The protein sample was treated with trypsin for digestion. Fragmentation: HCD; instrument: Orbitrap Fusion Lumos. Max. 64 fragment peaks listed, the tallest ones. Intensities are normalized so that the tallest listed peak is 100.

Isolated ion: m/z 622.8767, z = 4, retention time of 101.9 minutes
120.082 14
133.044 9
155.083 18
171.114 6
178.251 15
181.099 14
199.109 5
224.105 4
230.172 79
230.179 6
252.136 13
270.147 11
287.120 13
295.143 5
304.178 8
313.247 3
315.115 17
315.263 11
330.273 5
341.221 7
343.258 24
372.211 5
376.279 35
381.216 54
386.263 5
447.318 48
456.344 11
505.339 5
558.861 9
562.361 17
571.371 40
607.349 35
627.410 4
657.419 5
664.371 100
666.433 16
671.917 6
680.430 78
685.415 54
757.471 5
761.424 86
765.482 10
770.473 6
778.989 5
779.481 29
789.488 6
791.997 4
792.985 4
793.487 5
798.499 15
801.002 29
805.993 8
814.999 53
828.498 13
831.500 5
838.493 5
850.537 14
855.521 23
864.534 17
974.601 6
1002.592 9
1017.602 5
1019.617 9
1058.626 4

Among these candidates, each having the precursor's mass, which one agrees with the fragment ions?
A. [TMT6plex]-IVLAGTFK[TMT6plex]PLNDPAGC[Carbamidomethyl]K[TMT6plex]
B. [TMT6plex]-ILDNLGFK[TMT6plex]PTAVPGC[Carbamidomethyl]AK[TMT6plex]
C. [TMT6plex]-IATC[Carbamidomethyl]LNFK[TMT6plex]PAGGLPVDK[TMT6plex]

[TMT6plex]-ILDNLGFK[TMT6plex]PTAVPGC[Carbamidomethyl]AK[TMT6plex], listed as B. Matching the b and y ions to the spectrum gives 6 for A, 18 for B and 2 for C.

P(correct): 99%
Fragment matches:
120.082 → imm. F
133.044 → imm. C(cam)
155.083 → int PG
171.114 → int LG
181.099 → int PT-H2O
199.109 → int PT
230.172 → cleaved tag
252.136 → int PTA-H2O
270.147 → int PTA
304.178 → y3^2
315.115 → int PGC[Carbamidomethyl]
315.263 → a1
343.258 → b1
376.279 → y1
381.216 → y5^2
447.318 → y2
456.344 → b2
505.339 → int FK[TMT6plex]
562.361 → int GFK[TMT6plex]
571.371 → b3
607.349 → y3
627.410 → int K[TMT6plex]PTA
657.419 → a4
664.371 → y4
671.917 → b8-NH3^2
680.430 → b8^2
685.415 → b4
761.424 → y5
770.473 → b10-H2O^2
779.481 → b10^2
798.499 → b5
805.993 → b11-H2O^2
814.999 → b11^2
838.493 → b6-NH3
855.521 → b6
864.534 → b12^2
974.601 → a7
1002.592 → b7